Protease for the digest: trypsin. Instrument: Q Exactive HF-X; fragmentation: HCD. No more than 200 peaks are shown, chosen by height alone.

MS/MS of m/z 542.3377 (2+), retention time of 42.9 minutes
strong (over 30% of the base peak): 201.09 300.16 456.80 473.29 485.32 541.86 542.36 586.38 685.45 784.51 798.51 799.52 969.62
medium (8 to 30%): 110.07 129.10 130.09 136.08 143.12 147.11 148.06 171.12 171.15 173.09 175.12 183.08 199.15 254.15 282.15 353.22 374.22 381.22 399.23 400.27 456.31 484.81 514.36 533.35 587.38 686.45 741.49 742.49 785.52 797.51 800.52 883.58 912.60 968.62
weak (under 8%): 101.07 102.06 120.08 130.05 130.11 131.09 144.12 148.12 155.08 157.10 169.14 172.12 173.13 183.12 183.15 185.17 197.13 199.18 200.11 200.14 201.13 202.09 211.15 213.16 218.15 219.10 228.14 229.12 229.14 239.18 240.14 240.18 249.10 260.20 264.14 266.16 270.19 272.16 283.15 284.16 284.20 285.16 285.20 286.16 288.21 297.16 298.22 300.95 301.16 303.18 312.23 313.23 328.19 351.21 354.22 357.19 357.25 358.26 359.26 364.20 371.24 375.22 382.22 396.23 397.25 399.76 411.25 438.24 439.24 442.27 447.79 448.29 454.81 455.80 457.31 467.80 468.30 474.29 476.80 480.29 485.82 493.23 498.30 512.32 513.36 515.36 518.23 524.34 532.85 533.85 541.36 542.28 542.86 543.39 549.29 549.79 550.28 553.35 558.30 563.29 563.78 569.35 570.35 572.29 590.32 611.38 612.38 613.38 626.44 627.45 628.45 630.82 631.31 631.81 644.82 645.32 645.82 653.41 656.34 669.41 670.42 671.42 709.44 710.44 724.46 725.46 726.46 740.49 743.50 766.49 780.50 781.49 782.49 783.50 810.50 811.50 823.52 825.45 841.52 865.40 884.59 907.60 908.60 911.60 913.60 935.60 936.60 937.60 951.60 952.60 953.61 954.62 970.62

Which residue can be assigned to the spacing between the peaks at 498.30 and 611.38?
The residue mass of leucine or isoleucine (L/I) is 113.08, which matches the gap of 113.08.

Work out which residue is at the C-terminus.
Arginine (R).

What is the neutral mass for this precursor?
Computed: 1082.661 Da. Method: (m/z − 1.00728) × 2.

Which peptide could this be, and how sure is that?
- EAVVVIVAQR: 0.99

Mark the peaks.
imm Q 101.07 | a1+ 102.06 | a2+ 173.09 | y1+ 175.12 | b2-H2O+ 183.08 | b2+ 201.09 | b2+ isotope 202.09 | internal-AVV 270.19 | a3+ 272.16 | b3-H2O+ 282.15 | b3-H2O+ isotope 283.15 | y2-NH3+ 286.16 | internal-VVV 298.22 | b3+ 300.16 | b3+ isotope 301.16 | y2+ 303.18 | internal-VVI 312.23 | y3-NH3+ 357.19 | a4+ 371.24 | y3+ 374.22 | y3+ isotope 375.22 | b4-H2O+ 381.22 | b4-H2O+ isotope 382.22 | b4+ 399.23 | y4+ 473.29 | y4+ isotope 474.29 | b5-H2O+ 480.29 | b5+ 498.30 | y5-NH3+ 569.35 | y5-NH3+ isotope 570.35 | y5+ 586.38 | y5+ isotope 587.38 | b6+ 611.38 | y6+ 685.45 | y6+ isotope 686.45 | b8+ 781.49 | b8+ isotope 782.49 | b8+ 2nd isotope 783.50 | y7+ 784.51 | y7+ isotope 785.52 | y8+ 883.58 | y8+ isotope 884.59 | y9+ 954.62
Another precursor seems to contribute: LGLGNIRPLK/2 at m/z 540.86, with y1+ 147.11 | b2+ 171.12 | y2+ 260.20 | b3+ 284.20 | y3+ 357.25 | y4+ 513.36 | y5+ 626.44 | y6+ 740.49 | y7+ 797.51